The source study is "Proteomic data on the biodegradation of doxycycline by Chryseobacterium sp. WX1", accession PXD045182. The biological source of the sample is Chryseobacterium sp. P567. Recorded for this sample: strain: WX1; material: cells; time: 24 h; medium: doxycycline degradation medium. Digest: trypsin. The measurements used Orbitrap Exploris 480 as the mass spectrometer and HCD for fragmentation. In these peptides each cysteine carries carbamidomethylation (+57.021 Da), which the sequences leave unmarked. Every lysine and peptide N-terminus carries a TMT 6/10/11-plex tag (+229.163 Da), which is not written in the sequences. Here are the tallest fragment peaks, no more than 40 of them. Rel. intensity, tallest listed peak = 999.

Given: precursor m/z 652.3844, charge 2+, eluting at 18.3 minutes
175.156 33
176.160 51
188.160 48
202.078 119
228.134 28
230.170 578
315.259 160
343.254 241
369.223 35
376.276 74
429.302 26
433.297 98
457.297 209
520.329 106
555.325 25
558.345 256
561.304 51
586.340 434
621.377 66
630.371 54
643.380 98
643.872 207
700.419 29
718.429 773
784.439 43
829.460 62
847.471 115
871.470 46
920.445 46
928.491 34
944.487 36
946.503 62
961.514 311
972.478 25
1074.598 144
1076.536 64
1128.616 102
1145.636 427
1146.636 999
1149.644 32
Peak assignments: y1 (376.276) | y2 (433.297) | y3 (520.329) | y4 (621.377) | y5 (718.429) | y6 (847.471) | y7 (961.514) | b1 (343.254) | b2 (457.297) | b3 (586.340) | b5 (784.439) | b6 (871.470) | b7 (928.491) | y5-H2O (700.419) | y6-H2O (829.460) | y7-NH3 (944.487) | a1 (315.259) | a2 (429.302) | a3 (558.345) | precursor-H2O^2 (643.380) | precursor-NH3^2 (643.872) | whole tag (230.170)
Likeliest peptide: LNEPTSGK
Chance of being right: 99%
Close rivals: none found
Mods: only the fixed ones; Theoretical neutral mass: 1302.7549 Da; Precursor error: -0.5 ppm; Matched intensity: 63%; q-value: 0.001